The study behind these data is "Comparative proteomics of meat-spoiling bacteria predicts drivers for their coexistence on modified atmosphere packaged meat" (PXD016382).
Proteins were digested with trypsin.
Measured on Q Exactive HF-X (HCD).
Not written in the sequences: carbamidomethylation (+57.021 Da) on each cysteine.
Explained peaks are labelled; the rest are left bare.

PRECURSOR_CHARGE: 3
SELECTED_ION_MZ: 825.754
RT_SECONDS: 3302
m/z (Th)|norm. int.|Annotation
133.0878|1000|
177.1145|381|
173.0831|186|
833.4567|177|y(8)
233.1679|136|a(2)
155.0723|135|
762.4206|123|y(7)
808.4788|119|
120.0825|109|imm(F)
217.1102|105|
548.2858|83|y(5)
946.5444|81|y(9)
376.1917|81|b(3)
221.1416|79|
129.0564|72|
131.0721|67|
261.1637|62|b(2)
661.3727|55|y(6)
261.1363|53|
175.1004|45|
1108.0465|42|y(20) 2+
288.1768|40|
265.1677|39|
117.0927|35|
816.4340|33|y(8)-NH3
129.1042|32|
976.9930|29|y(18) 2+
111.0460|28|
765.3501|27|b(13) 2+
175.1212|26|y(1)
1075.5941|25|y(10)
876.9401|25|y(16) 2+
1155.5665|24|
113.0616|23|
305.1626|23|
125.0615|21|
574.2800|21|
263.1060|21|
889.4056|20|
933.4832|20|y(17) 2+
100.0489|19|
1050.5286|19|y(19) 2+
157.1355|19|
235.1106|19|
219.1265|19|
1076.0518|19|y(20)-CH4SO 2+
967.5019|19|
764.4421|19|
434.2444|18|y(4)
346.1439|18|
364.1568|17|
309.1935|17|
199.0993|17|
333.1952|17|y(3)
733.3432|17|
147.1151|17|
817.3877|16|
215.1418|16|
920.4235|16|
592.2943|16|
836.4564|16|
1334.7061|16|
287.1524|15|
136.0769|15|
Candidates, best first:
- IFDFSLSKEDM[Oxidation]AEIATLNTGTR (confidence 99%)
Elemental formula: C107H171N27O38S | Explained intensity: 29% | Bonds covered: 14 of 21 | Source protein: Aldo/keto reductase (RAK27_15560, A0AAW9K955) | Protein positions: 246-267 | Organism: Carnobacterium maltaromaticum | Measured neutral mass: 2474.240 Da | Residues the ladder does not order: I1-F2, S7-A12, G20-T21